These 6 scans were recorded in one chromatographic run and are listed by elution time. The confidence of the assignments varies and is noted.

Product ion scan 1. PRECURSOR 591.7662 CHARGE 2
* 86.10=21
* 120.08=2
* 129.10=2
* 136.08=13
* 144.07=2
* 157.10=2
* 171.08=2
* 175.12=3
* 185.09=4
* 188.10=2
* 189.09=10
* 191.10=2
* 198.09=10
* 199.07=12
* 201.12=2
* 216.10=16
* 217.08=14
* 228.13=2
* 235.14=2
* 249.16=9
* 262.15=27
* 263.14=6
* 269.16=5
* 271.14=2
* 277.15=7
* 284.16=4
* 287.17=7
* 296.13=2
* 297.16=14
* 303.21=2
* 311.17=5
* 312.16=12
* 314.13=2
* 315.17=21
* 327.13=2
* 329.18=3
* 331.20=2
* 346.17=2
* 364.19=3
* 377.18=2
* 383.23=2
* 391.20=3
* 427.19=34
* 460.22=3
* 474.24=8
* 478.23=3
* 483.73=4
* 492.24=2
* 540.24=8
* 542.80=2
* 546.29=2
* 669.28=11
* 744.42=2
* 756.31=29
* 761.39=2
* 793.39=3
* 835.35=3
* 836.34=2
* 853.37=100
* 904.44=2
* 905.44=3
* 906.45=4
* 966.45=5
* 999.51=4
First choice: DTLPSEYDSR
Estimated confidence: 0.99
Formula: C49H75N13O21
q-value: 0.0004
Order not shown by the fragments: D1-T2
Ions assigned: 86.10 (immonium L/I); 136.08 (immonium Y); 157.10 (internal PS-CO); 175.12 (y1); 185.09 (internal PS); 189.09 (a2); 199.07 (b2-H2O); 217.08 (b2); 262.15 (y2); 296.13 (internal PSE-H2O); 312.16 (b3-H2O); 314.13 (internal PSE); 377.18 (y3); 427.19 (y7^2); 483.73 (y8^2); 540.24 (y4); 669.28 (y5); 756.31 (y6); 835.35 (y7-H2O); 836.34 (y7-NH3); 853.37 (y7); 966.45 (y8)

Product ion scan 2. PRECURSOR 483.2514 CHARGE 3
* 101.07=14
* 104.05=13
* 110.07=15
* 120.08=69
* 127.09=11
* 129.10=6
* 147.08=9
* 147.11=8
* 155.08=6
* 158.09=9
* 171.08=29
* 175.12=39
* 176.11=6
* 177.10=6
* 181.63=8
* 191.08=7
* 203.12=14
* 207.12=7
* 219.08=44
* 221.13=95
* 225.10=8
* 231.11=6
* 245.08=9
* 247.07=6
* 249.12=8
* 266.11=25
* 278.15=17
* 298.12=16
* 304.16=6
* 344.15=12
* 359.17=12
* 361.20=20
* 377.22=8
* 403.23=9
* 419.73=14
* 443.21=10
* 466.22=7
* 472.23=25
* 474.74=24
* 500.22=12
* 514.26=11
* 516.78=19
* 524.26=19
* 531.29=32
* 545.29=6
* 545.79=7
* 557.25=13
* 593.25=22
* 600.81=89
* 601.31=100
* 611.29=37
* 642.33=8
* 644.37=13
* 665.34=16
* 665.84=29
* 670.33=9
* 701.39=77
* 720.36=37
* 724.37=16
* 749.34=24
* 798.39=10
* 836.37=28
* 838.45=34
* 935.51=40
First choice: T(-18.01)FQGPPHGIQVER
Estimated confidence: 0.80
Ions assigned: 101.07 (immonium Q); 110.07 (immonium H); 120.08 (immonium F); 158.09 (y1-NH3); 175.12 (y1); 203.12 (a2); 231.11 (b2); 304.16 (y2); 359.17 (b3); 403.23 (y3); 419.73 (y7^2); 514.26 (y4-NH3); 516.78 (y9^2); 531.29 (y4); 545.29 (y10^2); 545.79 (y10^2 13C); 600.81 (y11-NH3^2); 601.31 (y11-NH3^2 13C); 644.37 (y5); 701.39 (y6); 724.37 (parent^2); 838.45 (y7); 935.51 (y8)

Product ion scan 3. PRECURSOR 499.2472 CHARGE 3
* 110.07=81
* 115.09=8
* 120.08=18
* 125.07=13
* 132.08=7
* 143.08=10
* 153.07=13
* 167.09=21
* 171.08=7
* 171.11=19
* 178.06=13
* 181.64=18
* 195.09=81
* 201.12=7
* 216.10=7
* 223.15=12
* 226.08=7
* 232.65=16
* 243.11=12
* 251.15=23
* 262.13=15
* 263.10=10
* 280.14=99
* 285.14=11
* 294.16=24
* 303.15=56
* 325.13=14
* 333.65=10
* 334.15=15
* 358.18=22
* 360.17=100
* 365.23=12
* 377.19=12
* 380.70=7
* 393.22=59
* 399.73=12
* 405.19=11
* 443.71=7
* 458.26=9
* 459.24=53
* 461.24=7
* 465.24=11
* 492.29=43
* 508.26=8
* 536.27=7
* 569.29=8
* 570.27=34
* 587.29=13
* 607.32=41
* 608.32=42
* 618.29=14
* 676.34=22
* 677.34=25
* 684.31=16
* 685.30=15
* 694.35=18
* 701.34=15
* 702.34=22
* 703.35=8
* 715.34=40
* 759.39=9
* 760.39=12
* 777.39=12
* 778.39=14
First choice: AAHLVDSTNQVGHF
Estimated confidence: 0.99
Formula: C65H98N20O21
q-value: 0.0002
Order not shown by the fragments: N9-Q10, H13-F14
Ions assigned: 110.07 (immonium H); 115.09 (a2); 120.08 (immonium F); 125.07 (b2-H2O); 143.08 (b2); 167.09 (internal GH-CO); 195.09 (internal GH); 216.10 (internal TN); 223.15 (internal HL-CO); 243.11 (internal NQ); 251.15 (internal HL); 262.13 (b3-H2O); 280.14 (b3); 294.16 (internal VGH); 303.15 (y2); 360.17 (y3); 365.23 (a4); 393.22 (b4); 459.24 (y4); 492.29 (b5); 570.27 (y5-NH3); 607.32 (b6); 676.34 (b7-H2O); 684.31 (y6-NH3); 694.35 (b7); 701.34 (y6); 777.39 (b8-H2O)

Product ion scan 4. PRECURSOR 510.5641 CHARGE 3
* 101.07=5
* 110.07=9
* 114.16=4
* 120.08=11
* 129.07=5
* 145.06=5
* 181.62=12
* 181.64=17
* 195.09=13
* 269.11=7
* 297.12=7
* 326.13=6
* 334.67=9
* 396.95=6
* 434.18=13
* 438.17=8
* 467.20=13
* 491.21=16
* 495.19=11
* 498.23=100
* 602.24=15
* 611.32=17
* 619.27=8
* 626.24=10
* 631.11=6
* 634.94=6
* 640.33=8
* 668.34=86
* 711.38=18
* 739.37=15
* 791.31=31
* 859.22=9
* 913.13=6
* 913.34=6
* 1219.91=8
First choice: RPEDIGAGDQGHMF
Estimated confidence: 0.99
Formula: C64H96N20O22S
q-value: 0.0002
Order not shown by the fragments: R1-D4, G8-D9, M13-F14
Ions assigned: 101.07 (immonium Q); 110.07 (immonium H); 120.08 (immonium F); 129.07 (internal GA); 195.09 (internal GH); 269.11 (internal HM); 297.12 (y2); 326.13 (internal GHM); 334.67 (b6^2); 434.18 (y3); 438.17 (internal DQGH); 491.21 (y4); 498.23 (b4); 602.24 (y5-NH3); 611.32 (b5); 619.27 (y5); 668.34 (b6); 711.38 (a7); 739.37 (b7); 791.31 (y7)

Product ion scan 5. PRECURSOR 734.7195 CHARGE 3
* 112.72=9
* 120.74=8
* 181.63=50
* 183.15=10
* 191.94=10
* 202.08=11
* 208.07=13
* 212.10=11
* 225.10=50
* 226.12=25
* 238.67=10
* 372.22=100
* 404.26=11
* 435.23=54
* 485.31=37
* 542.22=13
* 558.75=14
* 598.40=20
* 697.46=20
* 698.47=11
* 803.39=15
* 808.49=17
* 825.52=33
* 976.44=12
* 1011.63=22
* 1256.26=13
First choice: SHPIPNTNDSQSVQVILPQK
Estimated confidence: 0.90
Formula: C95H156N28O32
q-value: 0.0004
Order not shown by the fragments: S1-H2, P3-I4, P5-Q11, S12-V13, P18-K20
Ions assigned: 212.10 (internal PN); 225.10 (b2); 226.12 (internal PQ); 372.22 (y3); 435.23 (b4); 485.31 (y4); 542.22 (internal PNTND); 598.40 (y5); 697.46 (y6); 808.49 (y7-NH3); 825.52 (y7); 1011.63 (y9)

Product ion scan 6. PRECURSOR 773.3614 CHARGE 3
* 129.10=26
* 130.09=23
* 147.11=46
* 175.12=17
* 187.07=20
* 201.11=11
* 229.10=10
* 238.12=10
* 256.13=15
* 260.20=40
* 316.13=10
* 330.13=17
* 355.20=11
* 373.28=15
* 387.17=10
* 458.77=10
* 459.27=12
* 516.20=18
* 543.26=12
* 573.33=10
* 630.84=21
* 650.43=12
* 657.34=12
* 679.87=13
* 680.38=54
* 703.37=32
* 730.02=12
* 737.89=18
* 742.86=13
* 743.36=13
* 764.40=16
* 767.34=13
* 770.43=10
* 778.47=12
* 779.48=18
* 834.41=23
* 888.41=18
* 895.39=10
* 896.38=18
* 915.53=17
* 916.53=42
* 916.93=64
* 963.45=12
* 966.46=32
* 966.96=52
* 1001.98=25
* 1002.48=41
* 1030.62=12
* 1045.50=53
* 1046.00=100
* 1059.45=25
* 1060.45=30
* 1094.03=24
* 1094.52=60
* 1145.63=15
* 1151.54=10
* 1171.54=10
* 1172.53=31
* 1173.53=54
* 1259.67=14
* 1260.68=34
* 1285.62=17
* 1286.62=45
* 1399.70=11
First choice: MPSAVGYQPTLSTEMGTLQER with a sodium ion in place of a proton (+21.982 Da) (unlocalised)
Estimated confidence: 0.90
Protein match: ATP synthase subunit beta, chloroplastic (atpB, P19366)
Ions assigned: 175.12 (y1); 201.11 (a2); 229.10 (b2); 238.12 (internal PSA-H2O); 256.13 (internal PSA); 316.13 (b3); 355.20 (internal PSAV); 387.17 (b4); 543.26 (b6); 703.37 (y6); 742.86 (y13^2); 743.36 (y13^2 13C); 834.41 (y7); 888.41 (y15^2); 916.93 (y16^2); 966.46 (y17^2); 966.96 (y17^2 13C); 1001.98 (y18^2); 1002.48 (y18^2 13C); 1045.50 (y19^2); 1046.00 (y19^2 13C); 1094.03 (y20^2); 1094.52 (y20^2 13C); 1173.53 (y10); 1286.62 (y11)

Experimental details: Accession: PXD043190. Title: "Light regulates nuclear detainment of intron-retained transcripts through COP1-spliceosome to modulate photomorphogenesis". The sample was prepared from Arabidopsis thaliana. Sample conditions: genotype: DCS2 overexpression (YFP tag); treatment: immunoprecipitation bait DCS2 (YFP tag). Protein digestion was performed with trypsin. Fragment spectra were generated by HCD and measured on Orbitrap Fusion.